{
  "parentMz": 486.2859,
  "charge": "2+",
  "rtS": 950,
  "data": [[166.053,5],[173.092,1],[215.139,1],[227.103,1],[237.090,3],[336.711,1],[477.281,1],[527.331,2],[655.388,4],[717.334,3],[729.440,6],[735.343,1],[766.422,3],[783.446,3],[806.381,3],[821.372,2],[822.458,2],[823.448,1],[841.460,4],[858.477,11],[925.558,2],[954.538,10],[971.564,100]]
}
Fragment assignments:
215.14 → a2
477.28 → precursor-H2O++
527.33 → b4
655.39 → b5
729.44 → y6
766.42 → b6-NH3
783.45 → b6
822.46 → b7-H2O
823.45 → b7-NH3
841.46 → y7-NH3
858.48 → y7
971.56 → precursor
Assignment: IERKQQGL
Probability correct: 98%
Mods: none
Elemental formula: C41H74N14O13
Monoisotopic mass: 970.5560 Da
Precursor mass error: +1.3 ppm
Cleavages seen: 5 of 7
Protein: Gamma-adducin (ADD3, Q9UEY8)
Species: Homo sapiens
Precursor neutral mass: 970.557 Da
Order not fixed by the main ion series: R3-K4, G7-L8

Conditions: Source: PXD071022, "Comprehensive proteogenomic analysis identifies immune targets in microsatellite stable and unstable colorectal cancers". The biological material was derived from Homo sapiens. Experimental condition: material: primary tumor tissue (large intestine); clinical group: colorectal adenocarcinoma; extract: HLA class I peptides (W6/32 immunoprecipitation). No protease digestion was performed before the peptides were measured. What were the spectra measured on? Orbitrap Ascend.